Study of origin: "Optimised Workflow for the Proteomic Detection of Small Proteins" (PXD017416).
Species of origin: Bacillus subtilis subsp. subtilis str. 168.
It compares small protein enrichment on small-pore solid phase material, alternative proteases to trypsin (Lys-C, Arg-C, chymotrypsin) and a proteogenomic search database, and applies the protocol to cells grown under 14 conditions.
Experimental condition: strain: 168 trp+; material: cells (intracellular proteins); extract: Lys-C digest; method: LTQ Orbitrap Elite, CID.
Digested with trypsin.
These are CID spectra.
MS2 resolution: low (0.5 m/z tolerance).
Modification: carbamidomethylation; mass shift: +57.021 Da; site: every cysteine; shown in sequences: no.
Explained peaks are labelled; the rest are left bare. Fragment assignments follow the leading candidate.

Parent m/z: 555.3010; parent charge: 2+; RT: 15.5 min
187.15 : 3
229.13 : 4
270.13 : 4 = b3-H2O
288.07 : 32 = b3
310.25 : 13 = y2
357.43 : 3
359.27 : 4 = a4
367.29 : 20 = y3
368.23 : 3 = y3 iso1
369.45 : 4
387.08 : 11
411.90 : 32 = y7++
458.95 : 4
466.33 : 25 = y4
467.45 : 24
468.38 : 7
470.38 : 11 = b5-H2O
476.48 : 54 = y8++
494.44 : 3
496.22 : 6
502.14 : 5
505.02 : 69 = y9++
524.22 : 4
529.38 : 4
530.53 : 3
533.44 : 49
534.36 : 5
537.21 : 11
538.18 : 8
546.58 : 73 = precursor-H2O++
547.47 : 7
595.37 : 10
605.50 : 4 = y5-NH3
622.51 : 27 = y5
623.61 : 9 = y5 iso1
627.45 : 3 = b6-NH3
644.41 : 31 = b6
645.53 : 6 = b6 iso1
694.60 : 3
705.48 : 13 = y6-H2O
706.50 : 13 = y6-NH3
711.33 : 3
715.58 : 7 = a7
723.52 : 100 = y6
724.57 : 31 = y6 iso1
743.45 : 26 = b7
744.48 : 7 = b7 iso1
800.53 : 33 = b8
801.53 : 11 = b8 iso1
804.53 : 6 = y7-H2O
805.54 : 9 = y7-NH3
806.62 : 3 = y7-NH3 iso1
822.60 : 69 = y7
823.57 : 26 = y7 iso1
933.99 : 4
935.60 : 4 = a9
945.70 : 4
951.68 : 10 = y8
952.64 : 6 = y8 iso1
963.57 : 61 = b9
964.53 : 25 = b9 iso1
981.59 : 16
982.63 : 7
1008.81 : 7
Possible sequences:
  TGEVTRVGYK, probability 0.99
Mods: none
Calculated mass: 1108.5877 Da
Precursor mass error: -0.2 ppm
Explained intensity: 80%
Backbone bonds with an ion: 9 of 9
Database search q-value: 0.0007
Observed mass: 1108.587 Da